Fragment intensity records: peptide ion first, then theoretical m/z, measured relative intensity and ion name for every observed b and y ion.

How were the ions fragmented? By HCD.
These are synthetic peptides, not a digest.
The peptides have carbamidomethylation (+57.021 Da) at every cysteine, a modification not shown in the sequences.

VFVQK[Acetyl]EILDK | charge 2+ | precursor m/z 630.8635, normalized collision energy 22
147.113 : 8 "y1+"
247.144 : 84 "b2+"
262.140 : 25 "y2+"
346.213 : 24 "b3+"
375.224 : 21 "y3+"
458.261 : 11 "y7++"
474.271 : 8 "b4+"
488.308 : 10 "y4+"
507.795 : 96 "y8++"
581.329 : 31 "y9++"
617.350 : 18 "y5+"
644.377 : 10 "b5+"
773.419 : 9 "b6+"
787.456 : 36 "y6+"
886.503 : 13 "b7+"
915.515 : 61 "y7+"
999.587 : 15 "b8+"
1014.583 : 100 "y8+"
1114.614 : 9 "b9+"
1161.651 : 9 "y9+"

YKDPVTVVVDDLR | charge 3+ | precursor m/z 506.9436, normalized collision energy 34
175.119 : 14 "y1+"
288.203 : 100 "y2+"
292.166 : 8 "b2+"
309.166 : 3 "y5++"
352.684 : 4 "b6++"
403.230 : 21 "y3+"
407.193 : 14 "b3+"
504.245 : 2 "b4+"
518.257 : 48 "y4+"
603.314 : 9 "b5+"
617.325 : 93 "y5+"
704.361 : 20 "b6+"
716.394 : 67 "y6+"
803.430 : 25 "b7+"
815.462 : 14 "y7+"
902.498 : 4 "b8+"
916.510 : 10 "y8+"

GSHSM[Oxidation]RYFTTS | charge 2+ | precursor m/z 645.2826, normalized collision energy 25
106.050 : 1 "y1+"
207.098 : 24 "y2+"
282.120 : 27 "b3+"
308.145 : 13 "y3+"
369.152 : 13 "b4+"
418.179 : 6 "b7++"
455.214 : 5 "y4+"
461.210 : 3 "y7++"
491.714 : 49 "b8++"
516.187 : 5 "b5+"
542.237 : 100 "b9++"
573.256 : 91 "y9++"
592.761 : 79 "b10++"
616.772 : 6 "y10++"
618.277 : 9 "y5+"
672.288 : 6 "b6+"
774.378 : 6 "y6+"
835.352 : 14 "b7+"
921.413 : 17 "y7+"
982.420 : 36 "b8+"
1008.445 : 58 "y8+"
1083.468 : 15 "b9+"
1145.504 : 3 "y9+"